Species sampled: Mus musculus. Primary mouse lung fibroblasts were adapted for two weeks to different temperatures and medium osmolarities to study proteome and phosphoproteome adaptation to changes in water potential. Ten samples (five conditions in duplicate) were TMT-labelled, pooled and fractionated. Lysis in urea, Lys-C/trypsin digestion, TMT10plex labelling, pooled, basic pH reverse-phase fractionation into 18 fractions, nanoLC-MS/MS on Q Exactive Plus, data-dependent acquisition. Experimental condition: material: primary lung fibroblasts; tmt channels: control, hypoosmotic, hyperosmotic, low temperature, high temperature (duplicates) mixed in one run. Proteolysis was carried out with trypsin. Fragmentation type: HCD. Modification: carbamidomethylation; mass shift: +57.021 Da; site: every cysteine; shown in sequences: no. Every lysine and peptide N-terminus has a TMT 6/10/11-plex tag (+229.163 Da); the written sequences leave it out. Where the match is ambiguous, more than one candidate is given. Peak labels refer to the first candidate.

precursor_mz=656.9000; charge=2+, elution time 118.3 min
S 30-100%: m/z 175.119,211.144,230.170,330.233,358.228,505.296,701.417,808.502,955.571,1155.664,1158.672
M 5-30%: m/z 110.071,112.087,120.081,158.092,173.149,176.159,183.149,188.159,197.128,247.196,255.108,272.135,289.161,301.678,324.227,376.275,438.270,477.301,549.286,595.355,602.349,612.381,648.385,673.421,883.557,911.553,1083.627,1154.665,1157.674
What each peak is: 175.119 [y1], 289.161 [y2], 612.381 [y5], 808.502 [y7], 955.571 [y8], 358.228 [b1], 505.296 [b2], 602.349 [b3], 701.417 [b4], 911.553 [b6], 158.092 [y1-NH3], 272.135 [y2-NH3], 595.355 [y5-NH3], 330.233 [a1], 477.301 [a2], 673.421 [a4], 883.557 [a6], 648.385 [parent-NH3 2+], 183.149 [internal PL-CO], 197.128 [internal PV], 211.144 [internal PL], 324.227 [internal PLI], 438.270 [internal PLIN], 112.087 [imm(R-NH3)], 120.081 [imm(F)], 230.170 [cleaved tag]
Putative peptide: QFPVPLINR (prob. 0.99)
Molecular formula: C59[13C]4H102N15[15N]O14 | Bonds covered: 7 of 8 | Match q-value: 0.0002 | Organism: Mus musculus | Measured neutral mass: 1311.785 Da